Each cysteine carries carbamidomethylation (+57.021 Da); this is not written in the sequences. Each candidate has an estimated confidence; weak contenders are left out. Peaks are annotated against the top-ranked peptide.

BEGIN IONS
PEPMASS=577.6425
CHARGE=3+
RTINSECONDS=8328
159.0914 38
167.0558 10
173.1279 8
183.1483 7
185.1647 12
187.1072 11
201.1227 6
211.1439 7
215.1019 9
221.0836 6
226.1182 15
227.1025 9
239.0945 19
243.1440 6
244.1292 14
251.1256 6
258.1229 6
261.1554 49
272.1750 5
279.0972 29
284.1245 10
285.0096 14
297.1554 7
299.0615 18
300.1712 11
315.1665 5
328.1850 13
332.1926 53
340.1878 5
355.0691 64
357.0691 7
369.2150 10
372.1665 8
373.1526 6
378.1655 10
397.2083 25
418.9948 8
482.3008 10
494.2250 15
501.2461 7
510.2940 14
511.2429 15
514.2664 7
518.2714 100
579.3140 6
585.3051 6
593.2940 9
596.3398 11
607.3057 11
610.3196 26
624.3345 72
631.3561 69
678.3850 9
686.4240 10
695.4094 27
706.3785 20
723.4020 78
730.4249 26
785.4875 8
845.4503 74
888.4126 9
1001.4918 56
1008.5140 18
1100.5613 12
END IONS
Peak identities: {"518.2714": "y4+", "723.4020": "b7+", "845.4503": "y7+", "624.3345": "b6+", "631.3561": "y5+", "1001.4918": "b9+", "332.1926": "y3+", "261.1554": "y2+", "159.0914": "imm(W)", "279.0972": "internal-YD", "695.4094": "a7+", "730.4249": "y6+", "610.3196": "internal-PEGLNV", "397.2083": "b4+", "706.3785": "b7-NH3+", "1008.5140": "y8+", "510.2940": "b5+", "244.1292": "y2-NH3+", "328.1850": "internal-DVL", "1100.5613": "b10+", "300.1712": "internal-LW", "187.1072": "internal-DV-CO", "596.3398": "a6+", "607.3057": "b6-NH3+", "284.1245": "internal-PEG", "369.2150": "a4+", "378.1655": "internal-VYD", "215.1019": "internal-DV", "227.1025": "internal-PE", "372.1665": "internal-WAN", "501.2461": "y4-NH3+", "514.2664": "internal-DVLW", "211.1439": "b2+", "183.1483": "a2+", "251.1256": "y4-NH3++", "258.1229": "internal-WA", "243.1440": "y2-H2O+", "315.1665": "y3-NH3+", "272.1750": "internal-LW-CO", "340.1878": "b3+"}
Match: LPEGLNVYDVLWANK
Assignment confidence: 0.98
Modified residues: none | Molecular formula: C81H123N19O23 | Precursor mass error: +1.0 ppm | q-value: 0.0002 | Neutral mass: 1729.906 Da | Cleavage: one end was not made by the enzyme

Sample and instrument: Species: Aquifex aeolicus. Conditions of this sample: strain: VF5; material: cells; medium: SME mineral medium with thiosulfate under H2/CO2; time: late exponential phase; extract: total protein extract (5% SDS), S-Trap digestion. Proteolysis: trypsin. Mass spectrometer Q Exactive, fragmentation HCD.